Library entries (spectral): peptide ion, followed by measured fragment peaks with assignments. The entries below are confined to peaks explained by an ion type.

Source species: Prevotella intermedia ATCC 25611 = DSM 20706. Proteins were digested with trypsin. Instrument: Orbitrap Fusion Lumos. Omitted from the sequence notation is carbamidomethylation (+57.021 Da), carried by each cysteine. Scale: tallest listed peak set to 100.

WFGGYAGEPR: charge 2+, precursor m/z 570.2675
> 102.055   9 imm(E)
> 120.080   9 imm(F)
> 136.075   21 imm(Y)
> 159.091   35 imm(W)
> 175.119   8 y1
> 240.097   10 int. AGE-H2O
> 255.145   10 y2-NH3
> 258.108   6 int. AGE
> 272.172   32 y2
> 306.160   32 a2
> 458.236   10 y4
> 529.273   19 y5
> 692.335   7 y6
> 749.358   16 y7
> 806.379   100 y8
> 953.447   43 y9
How sure: 0.99

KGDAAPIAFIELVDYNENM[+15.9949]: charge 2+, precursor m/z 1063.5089
> 136.075   20 imm(Y)
> 166.053   36 y1
> 226.082   11 int. NE-H2O
> 244.093   31 int. NE
> 251.102   11 int. DY-CO
> 263.069   30 y2-NH3
> 279.098   13 int. DY
> 280.096   100 y2
> 282.181   20 int. API
> 372.188   16 b4
> 391.128   20 y3-H2O
> 409.138   16 y3
> 415.230   12 a5
> 429.249   24 int. PIAF
> 443.225   69 b5
> 461.240   12 int. AFIE
> 492.778   13 b10++
> 506.156   19 y4-NH3
> 522.185   13 int. DYNE
> 523.182   25 y4
> 542.334   12 int. PIAFI
> 557.301   16 b11++
> 653.362   42 b7
> 671.377   27 int. PIAFIE
> 696.403   12 a8
> 724.398   45 b8
> 871.467   58 b9
> 956.556   11 a10
> 984.551   39 b10
> 1113.593   50 b11
> 1226.676   44 b12
> 1325.745   37 b13
> 1440.769   29 b14
How sure: 0.99

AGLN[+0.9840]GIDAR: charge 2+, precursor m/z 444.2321
> 86.096   73 imm(L/I)
> 101.071   3 a2
> 129.066   7 b2
> 143.117   14 int. GL-CO
> 158.092   1 y1-NH3
> 171.113   4 int. GL
> 175.119   5 y1
> 229.118   2 int. LN[+0.9840]
> 229.130   1 y2-NH3
> 242.150   3 b3
> 246.156   46 y2
> 286.139   2 int. GLN[+0.9840]
> 323.661   2 y6++
> 344.156   2 y3-NH3
> 361.183   10 y3
> 380.203   2 y7++
> 401.167   2 int. N[+0.9840]GID
> 474.267   4 y4
> 531.289   24 y5
> 628.305   6 y6-H2O
> 629.291   9 y6-NH3
> 646.315   100 y6
> 741.390   1 y7-H2O
> 759.402   4 y7
> 798.410   1 y8-H2O
> 816.421   6 y8
How sure: 0.99